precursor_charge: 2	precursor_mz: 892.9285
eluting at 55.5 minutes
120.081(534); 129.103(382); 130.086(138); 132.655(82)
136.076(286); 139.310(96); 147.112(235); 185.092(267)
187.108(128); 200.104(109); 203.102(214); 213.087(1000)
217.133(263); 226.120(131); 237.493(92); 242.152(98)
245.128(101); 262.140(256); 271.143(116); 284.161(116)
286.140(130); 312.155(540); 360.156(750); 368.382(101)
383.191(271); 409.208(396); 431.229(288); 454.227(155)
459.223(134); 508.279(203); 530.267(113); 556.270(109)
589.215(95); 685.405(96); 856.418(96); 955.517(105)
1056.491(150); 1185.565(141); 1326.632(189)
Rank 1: FPDVAAQAENYAVFDK (prob. 0.99)
Chemical formula: C82H117N19O26; Precursor mass error: +0.4 ppm; Share of listed intensity explained: 80%; Backbone bonds with an ion: 9 of 15; Termini: one end was not made by the enzyme
Fragment ions: y1 (147.112), y2 (262.140), y3 (409.208), y4 (508.279), y7 (856.418), y9 (1056.491), y12 (1326.632), b2 (245.128), b3 (360.156), b4 (459.223), y1-H2O (129.103), y1-NH3 (130.086), a2 (217.133), a4 (431.229), int PD-CO (185.092), int AQ (200.104), int PD (213.087), int AAQ (271.143), int DVA (286.140), int PDV (312.155), int PDVA (383.191), int PDVAA (454.227), Imm-F (120.081), Imm-Y (136.076)

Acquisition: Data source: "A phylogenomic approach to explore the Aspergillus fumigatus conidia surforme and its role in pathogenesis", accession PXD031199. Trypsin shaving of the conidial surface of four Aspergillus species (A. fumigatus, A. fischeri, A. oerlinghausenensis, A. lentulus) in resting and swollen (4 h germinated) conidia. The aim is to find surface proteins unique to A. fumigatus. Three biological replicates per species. Enzyme: trypsin. Note that the instrument was Q Exactive HF.